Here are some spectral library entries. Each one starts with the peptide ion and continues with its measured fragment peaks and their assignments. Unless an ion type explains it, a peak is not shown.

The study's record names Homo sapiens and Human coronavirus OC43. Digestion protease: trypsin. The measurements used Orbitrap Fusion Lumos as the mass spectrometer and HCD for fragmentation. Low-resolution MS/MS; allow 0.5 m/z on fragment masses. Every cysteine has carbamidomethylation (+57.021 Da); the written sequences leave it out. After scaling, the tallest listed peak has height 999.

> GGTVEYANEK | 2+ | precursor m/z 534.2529
129.08	97	y1-H2O
136.02	496	imm. Y
147.07	109	y1
198.11	127	b3-H2O
216.16	152	b3
276.24	73	y2
297.21	112	b4-H2O
390.23	139	y3
426.33	75	b5-H2O
461.05	194	y4
468.41	66	y8-H2O²⁺
496.74	70	y9-H2O²⁺
525.44	196	parent-H2O²⁺
624.23	396	y5
735.25	150	y6-H2O
753.40	999	y6
852.37	204	y7
Reliability: secure, 99%

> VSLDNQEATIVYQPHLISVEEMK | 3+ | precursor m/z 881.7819
159.10	259	a2
187.15	329	b2
278.18	235	y2
492.24	887	y12³⁺
591.90	564	y10²⁺
639.26	357	b6-H2O
656.11	263	y11²⁺
722.18	282	y6
737.76	574	y12²⁺
787.29	821	y13²⁺
835.32	250	y7
843.72	553	y14²⁺
894.26	515	y15²⁺
929.78	844	y16²⁺
985.42	296	y17-H2O²⁺ or y17-NH3²⁺
1182.57	903	y10
1183.66	999	b21²⁺
1473.82	337	y12
1474.72	346	y12 13C
1572.81	259	y13
1573.86	310	y13 13C
Reliability: secure, 99%